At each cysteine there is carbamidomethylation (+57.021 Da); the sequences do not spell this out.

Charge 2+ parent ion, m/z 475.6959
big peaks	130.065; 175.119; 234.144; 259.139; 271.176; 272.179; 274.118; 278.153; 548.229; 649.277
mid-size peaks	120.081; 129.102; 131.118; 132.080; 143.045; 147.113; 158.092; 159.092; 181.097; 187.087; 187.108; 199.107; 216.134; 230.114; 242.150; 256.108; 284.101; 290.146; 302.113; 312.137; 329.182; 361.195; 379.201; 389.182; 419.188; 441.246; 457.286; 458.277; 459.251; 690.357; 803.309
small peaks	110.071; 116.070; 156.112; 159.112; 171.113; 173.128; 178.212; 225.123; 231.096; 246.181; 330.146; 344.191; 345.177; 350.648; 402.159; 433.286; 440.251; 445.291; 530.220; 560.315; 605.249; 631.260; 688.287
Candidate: DWTEEDR (0.98)
Mods: none
Elemental formula: C39H55N11O17
Precursor mass error: -0.5 ppm
Intensity explained: 40%
Backbone bonds with an ion: 5 of 6
Observed mass: 949.377 Da
Matched peaks: 158.09 = y1-17; 159.09 = imm(W); 175.12 = y1; 231.10 = internal-TE; 274.12 = a2; 284.10 = b2-18; 290.15 = y2; 302.11 = b2; 402.16 = y3-17; 419.19 = y3; 530.22 = y4-18; 548.23 = y4; 649.28 = y5

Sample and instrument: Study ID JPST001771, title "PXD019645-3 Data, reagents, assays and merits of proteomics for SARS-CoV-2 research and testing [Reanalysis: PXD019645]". The peptides result from digestion with trypsin. The peptides were measured on Orbitrap Fusion Lumos.